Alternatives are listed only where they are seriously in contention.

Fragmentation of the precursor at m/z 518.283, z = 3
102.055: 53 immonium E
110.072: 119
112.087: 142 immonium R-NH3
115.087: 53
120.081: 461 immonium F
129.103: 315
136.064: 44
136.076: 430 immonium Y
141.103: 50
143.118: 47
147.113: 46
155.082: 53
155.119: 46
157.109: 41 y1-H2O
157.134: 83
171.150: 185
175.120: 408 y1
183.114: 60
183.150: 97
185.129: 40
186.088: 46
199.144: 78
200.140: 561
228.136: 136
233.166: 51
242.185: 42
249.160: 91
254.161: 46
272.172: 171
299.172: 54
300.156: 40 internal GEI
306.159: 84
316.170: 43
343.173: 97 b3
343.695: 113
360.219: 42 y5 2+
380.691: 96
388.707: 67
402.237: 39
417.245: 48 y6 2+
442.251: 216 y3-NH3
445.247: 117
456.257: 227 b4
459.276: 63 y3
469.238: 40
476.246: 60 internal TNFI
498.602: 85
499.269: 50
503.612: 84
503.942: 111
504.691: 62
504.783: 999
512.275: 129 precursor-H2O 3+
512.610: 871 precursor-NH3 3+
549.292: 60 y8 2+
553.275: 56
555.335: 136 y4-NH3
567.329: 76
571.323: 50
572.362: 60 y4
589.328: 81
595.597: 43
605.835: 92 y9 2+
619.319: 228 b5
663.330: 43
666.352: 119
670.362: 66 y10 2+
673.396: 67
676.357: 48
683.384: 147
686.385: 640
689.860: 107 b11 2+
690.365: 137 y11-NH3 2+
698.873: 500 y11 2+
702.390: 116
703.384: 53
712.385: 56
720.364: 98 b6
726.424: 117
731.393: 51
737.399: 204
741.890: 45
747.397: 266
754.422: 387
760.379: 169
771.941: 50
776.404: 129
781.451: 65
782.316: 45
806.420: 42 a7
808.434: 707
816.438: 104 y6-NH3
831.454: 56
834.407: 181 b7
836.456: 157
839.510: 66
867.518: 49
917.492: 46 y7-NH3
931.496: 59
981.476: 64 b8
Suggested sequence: RGEIYTNFIQRR, 99%
Monoisotopic mass: 1551.8270 Da
Bonds covered: 10 of 11
Observed mass: 1551.827 Da
Residues whose order the peaks leave open: Q10-R11

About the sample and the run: Sample organism: Desulfofundulus sp. TPOSR. Conditions of this sample: strain: TPOSR (DSM 110707); genome: GCF_011393055.1; material: cells; treatment: lactate (20 mM) as electron donor; time: mid-exponential phase. The sample was digested using trypsin. Data were collected with HCD fragmentation on Orbitrap Exploris 480.